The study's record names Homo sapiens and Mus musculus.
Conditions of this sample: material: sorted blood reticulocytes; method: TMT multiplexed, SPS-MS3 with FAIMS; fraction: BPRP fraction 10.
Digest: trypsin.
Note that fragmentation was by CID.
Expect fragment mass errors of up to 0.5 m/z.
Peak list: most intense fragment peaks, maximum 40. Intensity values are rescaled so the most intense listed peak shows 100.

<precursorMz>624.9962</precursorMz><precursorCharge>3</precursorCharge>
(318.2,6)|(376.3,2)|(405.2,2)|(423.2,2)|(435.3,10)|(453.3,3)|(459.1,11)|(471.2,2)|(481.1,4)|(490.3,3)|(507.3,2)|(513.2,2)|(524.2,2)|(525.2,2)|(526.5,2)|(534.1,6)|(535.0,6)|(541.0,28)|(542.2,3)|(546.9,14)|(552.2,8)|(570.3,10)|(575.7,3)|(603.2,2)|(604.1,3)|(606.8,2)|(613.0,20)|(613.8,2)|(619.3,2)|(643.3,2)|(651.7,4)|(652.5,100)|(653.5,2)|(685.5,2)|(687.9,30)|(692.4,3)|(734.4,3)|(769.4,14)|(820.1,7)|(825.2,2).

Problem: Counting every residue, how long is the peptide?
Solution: The peptide has 12 residues.

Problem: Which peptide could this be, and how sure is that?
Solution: FSTYAPDK[TMT6plex]DENK[TMT6plex]
Confidence: 99%

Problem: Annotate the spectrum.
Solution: 652.5 [y7++], 687.9 [y8++], 769.4 [y9++], 459.1 [y8+++], 570.3 [b5 or b8++], 435.3 [y7+++], 552.2 [b5-H2O], 820.1 [y10++], 318.2 [b3-H2O], 481.1 [b4-H2O], 490.3 [y2], 692.4 [b10++], 734.4 [y4], 604.1 [y6++]

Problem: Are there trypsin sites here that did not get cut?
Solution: 1, namely after K8.